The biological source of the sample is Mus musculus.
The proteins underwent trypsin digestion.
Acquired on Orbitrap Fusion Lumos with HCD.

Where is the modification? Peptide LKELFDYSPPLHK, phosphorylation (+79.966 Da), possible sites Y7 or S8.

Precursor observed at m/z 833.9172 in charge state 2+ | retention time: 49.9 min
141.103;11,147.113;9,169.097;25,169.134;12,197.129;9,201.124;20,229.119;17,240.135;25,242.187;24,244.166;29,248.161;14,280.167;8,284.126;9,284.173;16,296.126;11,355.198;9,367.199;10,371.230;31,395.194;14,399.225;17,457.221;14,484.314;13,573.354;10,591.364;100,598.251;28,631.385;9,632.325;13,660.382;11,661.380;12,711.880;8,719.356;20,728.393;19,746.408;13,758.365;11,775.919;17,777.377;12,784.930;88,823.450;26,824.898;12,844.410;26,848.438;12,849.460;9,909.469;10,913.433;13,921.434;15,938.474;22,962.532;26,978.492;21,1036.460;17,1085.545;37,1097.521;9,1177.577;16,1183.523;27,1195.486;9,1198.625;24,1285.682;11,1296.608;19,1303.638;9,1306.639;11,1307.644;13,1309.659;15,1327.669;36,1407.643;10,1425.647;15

A fit to y6 at 758.365 and b7 at 909.469 is obtained with S8 and not with Y7. S8 bears the modification, and the peptide is LKELFDYS[Phospho]PPLHK.

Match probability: 99%
Identified fragments: [(147.11, "y1"), (284.17, "y2"), (591.36, "y5"), (758.37, "y6"), (921.43, "y7"), (1036.46, "y8"), (1183.52, "y9"), (1296.61, "y10"), (1425.65, "y11"), (777.38, "y12++"), (242.19, "b2"), (371.23, "b3"), (484.31, "b4"), (631.39, "b5"), (746.41, "b6"), (909.47, "b7"), (660.38, "y6-H3PO4"), (823.45, "y7-H3PO4"), (938.47, "y8-H3PO4"), (1085.55, "y9-H3PO4"), (1198.63, "y10-H3PO4"), (1327.67, "y11-H3PO4"), (1407.64, "y11-H2O"), (978.49, "b8-H3PO4"), (1285.68, "b11-H3PO4"), (711.88, "b12-H3PO4++"), (784.93, "p-H3PO4++")]